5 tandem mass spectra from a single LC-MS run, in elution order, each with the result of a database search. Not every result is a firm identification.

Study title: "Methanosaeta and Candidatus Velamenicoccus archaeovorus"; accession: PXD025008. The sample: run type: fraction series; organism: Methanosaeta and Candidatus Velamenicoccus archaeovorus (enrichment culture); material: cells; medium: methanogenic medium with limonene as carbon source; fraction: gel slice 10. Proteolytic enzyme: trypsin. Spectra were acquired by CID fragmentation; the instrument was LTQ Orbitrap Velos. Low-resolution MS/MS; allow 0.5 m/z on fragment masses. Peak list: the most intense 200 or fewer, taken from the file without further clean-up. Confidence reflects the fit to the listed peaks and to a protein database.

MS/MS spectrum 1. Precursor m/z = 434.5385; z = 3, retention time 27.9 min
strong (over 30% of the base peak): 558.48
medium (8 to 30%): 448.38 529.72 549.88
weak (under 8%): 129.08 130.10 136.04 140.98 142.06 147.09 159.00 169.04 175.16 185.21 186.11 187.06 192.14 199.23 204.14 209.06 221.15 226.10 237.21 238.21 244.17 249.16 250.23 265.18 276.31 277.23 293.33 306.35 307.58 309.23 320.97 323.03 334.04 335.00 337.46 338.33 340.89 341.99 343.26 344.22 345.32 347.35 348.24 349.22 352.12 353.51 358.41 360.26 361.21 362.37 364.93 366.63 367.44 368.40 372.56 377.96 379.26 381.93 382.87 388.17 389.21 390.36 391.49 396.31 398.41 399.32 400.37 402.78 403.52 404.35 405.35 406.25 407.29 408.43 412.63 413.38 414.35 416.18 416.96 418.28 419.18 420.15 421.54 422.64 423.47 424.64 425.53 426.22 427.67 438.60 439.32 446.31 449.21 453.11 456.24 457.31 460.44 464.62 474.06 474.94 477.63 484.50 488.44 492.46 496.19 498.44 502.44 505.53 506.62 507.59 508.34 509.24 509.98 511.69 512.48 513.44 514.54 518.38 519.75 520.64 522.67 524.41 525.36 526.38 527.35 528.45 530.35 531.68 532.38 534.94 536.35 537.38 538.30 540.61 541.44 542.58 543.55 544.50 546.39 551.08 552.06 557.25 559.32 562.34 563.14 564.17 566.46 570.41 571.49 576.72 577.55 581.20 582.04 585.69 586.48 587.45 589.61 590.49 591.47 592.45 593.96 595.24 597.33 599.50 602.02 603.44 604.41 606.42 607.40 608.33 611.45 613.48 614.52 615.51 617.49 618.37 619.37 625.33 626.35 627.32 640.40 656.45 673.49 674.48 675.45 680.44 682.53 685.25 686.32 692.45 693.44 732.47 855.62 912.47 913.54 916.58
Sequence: N(+0.98)AGYYDGKIDGK
How sure: 98%
Annotated peaks: a2 = 159.00, y2 = 204.14, y6++ = 309.23, b4-H2O = 389.21, b4-H2O isotope = 390.36, y8++ = 448.38, y9++ = 529.72, b10++ = 549.88, y10++ = 558.48, y11++ = 593.96, b6 = 685.25, b6 isotope = 686.32

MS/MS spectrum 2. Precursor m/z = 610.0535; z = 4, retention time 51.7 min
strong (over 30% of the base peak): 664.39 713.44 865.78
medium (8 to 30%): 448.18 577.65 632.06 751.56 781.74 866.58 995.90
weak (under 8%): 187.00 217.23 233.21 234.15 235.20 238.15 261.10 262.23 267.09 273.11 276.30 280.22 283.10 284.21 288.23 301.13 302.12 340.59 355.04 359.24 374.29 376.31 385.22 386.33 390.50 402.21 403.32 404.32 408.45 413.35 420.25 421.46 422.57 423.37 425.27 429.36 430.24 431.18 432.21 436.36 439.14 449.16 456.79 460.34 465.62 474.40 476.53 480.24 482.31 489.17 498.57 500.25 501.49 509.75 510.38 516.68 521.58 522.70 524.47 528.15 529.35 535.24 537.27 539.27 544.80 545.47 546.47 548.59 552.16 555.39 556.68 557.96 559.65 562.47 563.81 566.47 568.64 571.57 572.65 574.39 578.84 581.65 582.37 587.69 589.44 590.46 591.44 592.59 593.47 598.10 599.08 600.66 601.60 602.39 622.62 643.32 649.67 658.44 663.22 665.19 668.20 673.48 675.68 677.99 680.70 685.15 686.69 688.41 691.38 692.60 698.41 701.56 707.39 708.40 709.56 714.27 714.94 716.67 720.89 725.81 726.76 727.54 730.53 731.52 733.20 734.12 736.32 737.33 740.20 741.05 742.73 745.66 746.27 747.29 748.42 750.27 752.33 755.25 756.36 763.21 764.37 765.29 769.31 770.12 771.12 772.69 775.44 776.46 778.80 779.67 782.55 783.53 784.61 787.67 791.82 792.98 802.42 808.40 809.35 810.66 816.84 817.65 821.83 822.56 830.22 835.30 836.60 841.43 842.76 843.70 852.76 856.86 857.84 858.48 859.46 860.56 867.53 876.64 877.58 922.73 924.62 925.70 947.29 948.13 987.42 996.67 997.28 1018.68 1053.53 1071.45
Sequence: NAN(+0.98)FPYPAPPKETDDYDKIIK
How sure: 55%
Other contenders: N(+0.98)ANFPYPAPPKETDDYDKIIK 35%
Annotated peaks under the best match: b3 = 301.13, b7++ = 403.32, a4 = 420.25, b4-NH3 = 431.18, b4-NH3 isotope = 432.21, b4 = 448.18, b4 isotope = 449.16, y13+++ = 521.58, y15+++ = 577.65, y16+++ = 632.06, b12++ = 664.39, y18+++ = 713.44, y19+++ = 751.56, y20+++ = 775.44, y13++ = 781.74, y15++ = 865.78, y17++ = 995.90

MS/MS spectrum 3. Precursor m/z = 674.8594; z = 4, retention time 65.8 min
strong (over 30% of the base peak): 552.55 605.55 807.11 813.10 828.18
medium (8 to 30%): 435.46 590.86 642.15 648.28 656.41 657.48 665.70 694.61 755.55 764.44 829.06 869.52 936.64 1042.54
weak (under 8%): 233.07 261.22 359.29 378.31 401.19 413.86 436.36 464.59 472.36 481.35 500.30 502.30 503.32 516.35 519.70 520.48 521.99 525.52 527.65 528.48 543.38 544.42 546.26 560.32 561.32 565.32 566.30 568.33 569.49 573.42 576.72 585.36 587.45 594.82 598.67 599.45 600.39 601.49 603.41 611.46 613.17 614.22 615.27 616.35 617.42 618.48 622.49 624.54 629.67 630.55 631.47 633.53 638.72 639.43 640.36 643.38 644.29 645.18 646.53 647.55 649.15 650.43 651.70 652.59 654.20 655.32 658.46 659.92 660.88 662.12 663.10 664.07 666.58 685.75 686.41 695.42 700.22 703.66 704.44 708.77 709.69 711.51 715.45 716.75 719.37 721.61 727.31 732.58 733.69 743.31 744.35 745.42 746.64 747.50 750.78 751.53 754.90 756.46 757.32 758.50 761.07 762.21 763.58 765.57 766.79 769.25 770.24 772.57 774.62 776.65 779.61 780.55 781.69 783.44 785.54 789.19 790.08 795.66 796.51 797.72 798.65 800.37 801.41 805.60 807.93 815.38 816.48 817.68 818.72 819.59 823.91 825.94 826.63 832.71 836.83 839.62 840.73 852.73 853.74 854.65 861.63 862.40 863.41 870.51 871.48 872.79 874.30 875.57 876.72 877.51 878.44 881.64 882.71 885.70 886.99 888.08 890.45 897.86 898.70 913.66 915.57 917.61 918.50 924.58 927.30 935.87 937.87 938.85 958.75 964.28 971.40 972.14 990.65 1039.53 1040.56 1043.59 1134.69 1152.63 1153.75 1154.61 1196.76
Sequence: LFPGQVIATDPGIEN(+0.98)GEDVLIVDRK
How sure: 85%
Other contenders: something else 15%
Annotated peaks: b2 = 261.22, y15+++ = 552.55, y16+++ = 590.86, b6 or y18-H2O+++ = 642.15, y18+++ = 648.28, y12++ = 694.61, b7 = 755.55, b7 isotope = 756.46, y23+++ = 813.10, y15++ = 828.18, b10 = 1042.54, b10 isotope = 1043.59, b12 = 1196.76

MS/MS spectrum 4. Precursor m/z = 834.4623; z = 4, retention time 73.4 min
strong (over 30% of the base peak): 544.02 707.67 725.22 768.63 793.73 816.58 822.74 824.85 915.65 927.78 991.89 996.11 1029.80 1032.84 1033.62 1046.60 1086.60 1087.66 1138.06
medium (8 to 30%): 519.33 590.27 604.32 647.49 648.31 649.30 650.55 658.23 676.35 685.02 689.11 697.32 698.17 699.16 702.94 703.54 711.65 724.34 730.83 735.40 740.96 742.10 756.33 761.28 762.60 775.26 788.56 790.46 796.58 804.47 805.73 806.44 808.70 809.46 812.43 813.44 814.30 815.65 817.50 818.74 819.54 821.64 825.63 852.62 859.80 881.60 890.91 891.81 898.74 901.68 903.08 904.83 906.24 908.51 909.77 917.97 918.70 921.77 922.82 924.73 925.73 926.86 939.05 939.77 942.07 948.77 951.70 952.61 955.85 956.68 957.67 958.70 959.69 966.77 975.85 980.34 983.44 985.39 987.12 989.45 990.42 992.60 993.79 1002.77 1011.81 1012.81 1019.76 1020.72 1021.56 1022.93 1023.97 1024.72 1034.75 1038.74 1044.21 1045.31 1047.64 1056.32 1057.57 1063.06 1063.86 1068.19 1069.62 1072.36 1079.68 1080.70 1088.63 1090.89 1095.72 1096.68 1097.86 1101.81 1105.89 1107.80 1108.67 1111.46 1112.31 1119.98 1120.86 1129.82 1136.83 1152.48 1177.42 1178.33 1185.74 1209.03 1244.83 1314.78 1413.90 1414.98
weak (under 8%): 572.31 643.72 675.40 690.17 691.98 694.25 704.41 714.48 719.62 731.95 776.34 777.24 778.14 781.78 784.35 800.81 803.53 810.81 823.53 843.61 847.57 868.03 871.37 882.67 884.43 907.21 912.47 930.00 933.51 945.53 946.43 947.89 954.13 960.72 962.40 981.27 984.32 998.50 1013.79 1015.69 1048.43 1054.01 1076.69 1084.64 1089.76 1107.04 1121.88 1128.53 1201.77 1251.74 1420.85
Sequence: EEGERVPLTIVQADPGKGTIVLIAQEAGLTTK selected as M+1
How sure: 60%
Other contenders: something else 40%
Annotated peaks: y5 = 519.33, y6-H2O = 572.31, y6 = 590.27, b22+++ = 768.63, y8 = 847.57, b26+++ = 915.65, y20++ = 991.89, b29+++ = 996.11, b30+++ = 1029.80, y21++ = 1056.32, b21-H2O++ = 1086.60, b21++ = 1095.72, y22++ = 1105.89

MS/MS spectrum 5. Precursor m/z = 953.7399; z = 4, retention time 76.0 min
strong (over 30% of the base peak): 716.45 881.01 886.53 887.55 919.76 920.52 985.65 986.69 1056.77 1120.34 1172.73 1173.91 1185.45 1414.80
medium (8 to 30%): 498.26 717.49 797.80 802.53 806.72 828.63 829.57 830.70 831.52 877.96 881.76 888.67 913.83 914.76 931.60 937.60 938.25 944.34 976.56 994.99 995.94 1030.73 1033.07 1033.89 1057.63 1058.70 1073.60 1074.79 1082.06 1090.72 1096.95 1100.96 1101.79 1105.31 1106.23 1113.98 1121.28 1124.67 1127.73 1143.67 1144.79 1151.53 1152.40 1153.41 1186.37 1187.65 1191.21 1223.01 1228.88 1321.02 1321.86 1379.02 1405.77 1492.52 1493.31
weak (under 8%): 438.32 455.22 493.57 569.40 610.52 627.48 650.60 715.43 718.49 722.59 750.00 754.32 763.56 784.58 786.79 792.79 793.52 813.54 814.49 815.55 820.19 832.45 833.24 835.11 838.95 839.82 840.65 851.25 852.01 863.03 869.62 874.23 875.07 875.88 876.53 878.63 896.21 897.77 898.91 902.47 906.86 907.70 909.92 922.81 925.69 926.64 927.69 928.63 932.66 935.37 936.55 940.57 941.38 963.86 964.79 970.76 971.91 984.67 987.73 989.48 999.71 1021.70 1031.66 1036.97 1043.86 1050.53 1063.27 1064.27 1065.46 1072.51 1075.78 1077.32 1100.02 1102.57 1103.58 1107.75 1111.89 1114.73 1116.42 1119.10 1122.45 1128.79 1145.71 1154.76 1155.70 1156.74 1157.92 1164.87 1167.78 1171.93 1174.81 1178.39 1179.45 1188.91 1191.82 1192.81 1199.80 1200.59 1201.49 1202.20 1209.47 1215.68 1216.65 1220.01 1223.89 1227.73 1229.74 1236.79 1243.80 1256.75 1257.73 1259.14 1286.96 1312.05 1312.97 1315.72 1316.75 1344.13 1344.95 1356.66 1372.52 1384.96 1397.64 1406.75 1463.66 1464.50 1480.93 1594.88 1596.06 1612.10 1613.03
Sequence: GIANVATGFLEVPQTIGQEWKESNN(+0.98)AAVGIFAGFFK
How sure: 40%
Other contenders: GIANVATGFLEVPQTIGQEWKESN(+0.98)NAAVGIFAGFFK 35%; GIANVATGFLEVPQTIGQ(+0.98)EWKESNNAAVGIFAGFFK 5%; something else 20%
Annotated peaks under the best match: y4 = 498.26, y5 = 569.40, b7 = 627.48, y6 = 716.45, y6 isotope = 717.49, y7 = 829.57, y7 isotope = 830.70, b9 = 831.52, b9 isotope = 832.45, y24+++ = 881.01, y8 = 886.53, y8 isotope = 887.55, y9 = 985.65, y9 isotope = 986.69, b20++ or y10 = 1056.77, b11 = 1073.60, b11 isotope = 1074.79, y31+++ or b21++ = 1120.34, y11 = 1127.73, y11 isotope = 1128.79, b12 = 1172.73, b22++ = 1185.45, y33+++ = 1191.21, b23++ = 1228.88, y24++ = 1321.02, b26++ = 1379.02, b29++ = 1492.52